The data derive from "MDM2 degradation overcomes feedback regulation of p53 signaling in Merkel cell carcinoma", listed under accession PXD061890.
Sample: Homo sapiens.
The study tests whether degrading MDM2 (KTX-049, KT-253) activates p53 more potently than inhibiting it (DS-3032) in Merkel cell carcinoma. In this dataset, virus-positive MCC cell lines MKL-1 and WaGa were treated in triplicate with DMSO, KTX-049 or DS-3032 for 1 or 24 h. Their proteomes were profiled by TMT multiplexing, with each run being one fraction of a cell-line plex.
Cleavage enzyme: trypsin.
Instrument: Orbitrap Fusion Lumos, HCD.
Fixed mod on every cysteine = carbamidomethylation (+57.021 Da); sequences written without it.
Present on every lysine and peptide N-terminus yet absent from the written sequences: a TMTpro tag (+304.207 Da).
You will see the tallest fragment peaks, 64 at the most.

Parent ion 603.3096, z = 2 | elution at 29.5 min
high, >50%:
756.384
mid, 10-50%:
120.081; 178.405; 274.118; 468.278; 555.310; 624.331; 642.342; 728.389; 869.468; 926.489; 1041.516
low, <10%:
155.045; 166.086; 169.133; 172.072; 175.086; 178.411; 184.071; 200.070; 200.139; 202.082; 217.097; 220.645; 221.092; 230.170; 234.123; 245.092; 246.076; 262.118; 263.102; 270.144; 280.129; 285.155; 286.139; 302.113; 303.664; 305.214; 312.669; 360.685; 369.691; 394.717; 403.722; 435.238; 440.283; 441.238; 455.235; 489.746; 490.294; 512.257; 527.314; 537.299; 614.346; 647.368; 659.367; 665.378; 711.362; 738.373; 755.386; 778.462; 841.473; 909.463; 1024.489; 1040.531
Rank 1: YSSNLGNF (secure, 99%)
Modified residues: only the fixed ones; Calculated mass: 1204.6049 Da; Mass error: -0.2 ppm; Share of listed intensity explained: 70%; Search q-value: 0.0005; From protein: Apoptosis inhibitor 5 (API5, Q9BZZ5); Protein positions: 488-495; Organism: Homo sapiens; Observed mass: 1204.605 Da; Termini: one end was not made by the enzyme; Residues whose order the peaks leave open: none
Ions assigned: 120.08 [F immonium] | 166.09 [y1] | 172.07 [internal-GN] | 184.07 [internal-SN-H2O] | 202.08 [internal-SN] | 262.12 [y2-H2O] | 263.10 [y2-NH3] | 280.13 [y2] | 285.16 [internal-NLG] | 305.21 [cleaved tag] | 440.28 [a1] | 468.28 [b1] | 527.31 [a2] | 537.30 [b2-H2O] | 555.31 [b2] | 614.35 [a3] | 624.33 [b3-H2O] | 642.34 [b3] | 728.39 [a4] | 738.37 [b4-H2O] | 756.38 [b4] | 841.47 [a5] | 869.47 [b5] | 909.46 [b6-NH3] | 926.49 [b6] | 1040.53 [b7]